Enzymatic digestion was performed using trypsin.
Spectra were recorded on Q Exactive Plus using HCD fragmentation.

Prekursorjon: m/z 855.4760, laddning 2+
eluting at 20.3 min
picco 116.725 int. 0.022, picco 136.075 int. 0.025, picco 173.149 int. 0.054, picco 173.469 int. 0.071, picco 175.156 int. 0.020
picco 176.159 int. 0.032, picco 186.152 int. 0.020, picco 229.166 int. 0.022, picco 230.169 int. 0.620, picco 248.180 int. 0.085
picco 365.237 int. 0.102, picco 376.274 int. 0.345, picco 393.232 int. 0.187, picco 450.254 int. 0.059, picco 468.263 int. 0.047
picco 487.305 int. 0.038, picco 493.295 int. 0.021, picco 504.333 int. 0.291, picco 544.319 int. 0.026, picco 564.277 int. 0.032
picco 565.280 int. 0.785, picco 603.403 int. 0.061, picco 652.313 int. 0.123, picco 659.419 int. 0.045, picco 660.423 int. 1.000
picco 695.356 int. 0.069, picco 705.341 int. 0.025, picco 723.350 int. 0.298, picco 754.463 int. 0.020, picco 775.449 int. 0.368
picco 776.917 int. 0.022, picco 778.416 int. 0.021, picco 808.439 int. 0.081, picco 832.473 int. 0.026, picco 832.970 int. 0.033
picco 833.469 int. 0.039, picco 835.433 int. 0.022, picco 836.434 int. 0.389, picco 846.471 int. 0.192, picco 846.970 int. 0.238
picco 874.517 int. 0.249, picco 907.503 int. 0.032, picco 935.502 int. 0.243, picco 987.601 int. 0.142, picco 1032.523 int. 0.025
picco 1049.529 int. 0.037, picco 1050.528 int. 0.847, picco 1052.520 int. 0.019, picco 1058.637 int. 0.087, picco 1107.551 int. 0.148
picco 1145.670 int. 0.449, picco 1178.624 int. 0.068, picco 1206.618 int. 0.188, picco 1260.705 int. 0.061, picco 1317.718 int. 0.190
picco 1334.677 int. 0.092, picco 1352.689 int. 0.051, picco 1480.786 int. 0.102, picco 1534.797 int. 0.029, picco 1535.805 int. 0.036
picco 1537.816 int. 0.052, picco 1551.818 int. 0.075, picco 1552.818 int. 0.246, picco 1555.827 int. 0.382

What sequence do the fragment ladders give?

From precursor m/z 855.4760 and charge 2+, the neutral mass comes to 1708.937 Da.

y series | from C-terminus | start H2O + H+ (19.018):
y1 376.274: +357.256 = K(+229.16)
y2 504.333: +128.059 = Q
y3 603.403: +99.070 = V
y4 660.423: +57.020 = G
y5 775.449: +115.026 = D
y6 874.517: +99.068 = V
y7 987.601: +113.084 = L/I
y8 1058.637: +71.036 = A
y9 1145.670: +87.033 = S
y10 1260.705: +115.035 = D
y11 1317.718: +57.013 = G
Last y -> MH+ (whole peptide): 392.23 = Y with the terminal +229.16

b-ion series, N-terminus onward, starting at 1.007 (a proton):
b1 393.232: +392.225 = Y with the terminal +229.16
b2 450.254: +57.022 = G
b3 565.280: +115.026 = D
b4 652.313: +87.033 = S
b5 723.350: +71.037 = A
b6 836.434: +113.084 = L/I
b7 935.502: +99.068 = V
b8 1050.528: +115.026 = D
b9 1107.551: +57.023 = G
b10 1206.618: +99.067 = V
b11 1334.677: +128.059 = Q
(MH+ - H2O) less the final b ion: 357.26 = K(+229.16)

Result: [+229.1629]-YGDSALVDGVQK[+229.1629], 1708.940 Da (calculated). The masses do not tell L from I, so that choice is not read from the ladders.

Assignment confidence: very high, 99%
Assigned peaks:
| m/z | ion |
|---|---|
| 376.274 | y1 |
| 504.333 | y2 |
| 603.403 | y3 |
| 660.423 | y4 |
| 775.449 | y5 |
| 874.517 | y6 |
| 987.601 | y7 |
| 1058.637 | y8 |
| 1145.670 | y9 |
| 1260.705 | y10 |
| 1317.718 | y11 |
| 393.232 | b1 |
| 450.254 | b2 |
| 565.280 | b3 |
| 652.313 | b4 |
| 723.350 | b5 |
| 836.434 | b6 |
| 935.502 | b7 |
| 1050.528 | b8 |
| 1107.551 | b9 |
| 1206.618 | b10 |
| 1334.677 | b11 |
| 487.305 | y2-NH3 |
| 705.341 | b5-H2O |
| 1032.523 | b8-H2O |
| 365.237 | a1 |
| 695.356 | a5 |
| 808.439 | a6 |
| 907.503 | a7 |
| 1178.624 | a10 |
| 846.471 | precursor-H2O++ |
| 846.970 | precursor-NH3++ |
| 136.075 | imm. Y |
| 230.169 | tag ion |